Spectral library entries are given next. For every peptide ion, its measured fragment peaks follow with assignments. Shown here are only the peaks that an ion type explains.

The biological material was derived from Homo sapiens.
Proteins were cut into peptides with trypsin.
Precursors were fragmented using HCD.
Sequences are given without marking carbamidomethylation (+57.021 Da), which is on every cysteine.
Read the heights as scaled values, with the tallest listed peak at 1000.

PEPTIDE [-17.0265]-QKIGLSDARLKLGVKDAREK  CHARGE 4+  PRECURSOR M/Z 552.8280
129.103 551 "y1-H2O"
130.087 31 "y1-NH3"
143.118 35 "int(IG-CO)"
147.113 27 "y1"
171.113 26 "int(IG)"
173.129 16 "int(LS-CO)"
201.124 44 "int(LS)"
222.124 145 "b2-H2O"
240.135 444 "b2"
325.226 24 "a3"
335.210 127 "b3-H2O"
353.218 234 "b3"
373.712 25 "y6++"
410.241 87 "b4"
495.309 867 "y13+++"
503.297 163 "y4"
508.303 24 "y9++"
548.327 32 "p-H2O++++"
548.574 41 "p-NH3++++"
548.822 101 "p-NH3++++ iso1"
562.663 209 "y15+++"
600.360 111 "y16+++"
600.694 134 "y16+++ iso1"
618.324 205 "y5"
619.364 1000 "y17+++"
657.058 545 "y18+++"
725.384 164 "b7"
746.417 90 "y6"
843.490 37 "y15++"
884.492 77 "y8-H2O"
928.539 71 "y17++"
Estimated probability: 99%

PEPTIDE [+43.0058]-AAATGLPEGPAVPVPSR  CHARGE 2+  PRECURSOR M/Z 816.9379
169.097 11 "int(PA)"
175.118 24 "y1"
186.087 129 "b2"
226.118 12 "int(GPA)"
229.129 10 "a3"
257.124 165 "b3"
340.161 94 "b4-H2O"
342.176 33 "y3-NH3"
358.171 42 "b4"
359.204 126 "y3"
397.182 487 "b5-H2O"
415.193 122 "b5"
452.213 32 "int(PEGPA)"
510.267 11 "b6-H2O"
528.278 39 "b6"
551.281 91 "int(PEGPAV)"
553.301 74 "y11++"
555.324 256 "y5"
654.386 18 "y6"
715.884 11 "y15-NH3++"
822.484 63 "y8"
879.502 114 "y9"
1008.547 26 "y10"
1087.582 12 "y11-H2O"
1105.598 1000 "y11"
1218.687 33 "y12"
1275.700 81 "y13"
1376.736 47 "y14"
Estimated probability: 99%

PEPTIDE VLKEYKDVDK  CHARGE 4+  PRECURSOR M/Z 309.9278
101.107 31 "imm. K"
102.055 55 "imm. E"
129.102 1000 "y1-H2O"
130.086 185 "y1-NH3"
136.075 210 "imm. Y"
147.112 266 "y1"
185.164 44 "a2"
244.128 17 "y2-H2O"
262.139 135 "y2"
294.154 17 "y5-NH3++"
342.180 30 "y8+++"
371.231 37 "int(LKE)"
379.875 333 "y9+++"
384.200 73 "y6++"
421.208 29 "int(KEY)"
439.715 215 "y7-H2O++"
448.719 64 "y7++"
458.224 26 "y4-H2O"
476.234 128 "y4"
503.759 17 "y8-H2O++"
504.254 89 "y8-NH3++"
512.768 220 "y8++"
549.304 37 "int(KEYK)"
604.331 44 "y5"
767.387 45 "y6"
878.416 30 "y7-H2O"
896.438 41 "y7"
Estimated probability: 99%